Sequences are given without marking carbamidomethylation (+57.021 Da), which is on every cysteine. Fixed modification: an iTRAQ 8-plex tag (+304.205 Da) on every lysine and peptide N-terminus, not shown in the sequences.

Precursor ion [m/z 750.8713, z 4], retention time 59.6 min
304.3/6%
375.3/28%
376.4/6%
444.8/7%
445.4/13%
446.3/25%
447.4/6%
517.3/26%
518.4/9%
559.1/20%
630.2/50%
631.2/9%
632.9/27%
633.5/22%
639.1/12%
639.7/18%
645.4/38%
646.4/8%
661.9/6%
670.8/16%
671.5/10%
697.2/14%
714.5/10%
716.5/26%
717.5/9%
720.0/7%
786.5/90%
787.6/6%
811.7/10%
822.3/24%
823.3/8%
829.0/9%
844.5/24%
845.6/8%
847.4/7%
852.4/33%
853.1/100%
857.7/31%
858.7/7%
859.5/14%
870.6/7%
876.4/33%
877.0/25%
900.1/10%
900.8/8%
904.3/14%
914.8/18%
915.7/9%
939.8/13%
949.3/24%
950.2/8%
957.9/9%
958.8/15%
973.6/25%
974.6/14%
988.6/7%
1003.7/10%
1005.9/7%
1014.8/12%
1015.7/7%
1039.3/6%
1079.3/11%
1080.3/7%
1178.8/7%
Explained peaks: 304.3 -> y2 +ER | 375.3 -> y3 +A | 446.3 -> y4 +A | 517.3 -> y5 +A | 645.4 -> y6 +Q | 716.5 -> y7 +A | 844.5 -> y8 +Q | 973.6 -> y9 +E | 630.2 -> b9++ | 786.5 -> b12++ +PSE | 822.3 -> b13++ +A | 857.7 -> b14++ +A | 914.8 -> b15++ +N | 957.9 -> b16++ +S | 1014.8 -> b17++ +L | 1079.3 -> b18++ +E | 1178.8 -> b20++ +QA | 949.3 -> b16-H2O++ | 376.4 -> y3 13C | 447.4 -> y4 13C | 518.4 -> y5 13C | 646.4 -> y6 13C | 717.5 -> y7 13C | 845.6 -> y8 13C | 974.6 -> y9 13C
Sequences that fit: {"M[Oxidation]AEIGEHVAPSEAANSLEQAQAAAER": "99%"}
Molecular formula: C117[13C]7H202N37[15N]O46S
Theoretical neutral mass: 2999.4561 Da
Explained intensity: 49%
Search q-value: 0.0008
Precursor neutral mass: 2999.456 Da
Order not fixed by the main ion series: M1-A9, P10-E12, E25-R26

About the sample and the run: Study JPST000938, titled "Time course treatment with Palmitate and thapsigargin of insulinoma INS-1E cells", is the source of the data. Biological source: Rattus rattus. Recorded for this sample: material: INS-1E insulinoma cells; strain: INS-1E. The peptides come from proteins digested with trypsin. Peptides were fragmented with CID and the spectra were recorded on LTQ Orbitrap Velos. Fragment tolerance: 0.5 m/z.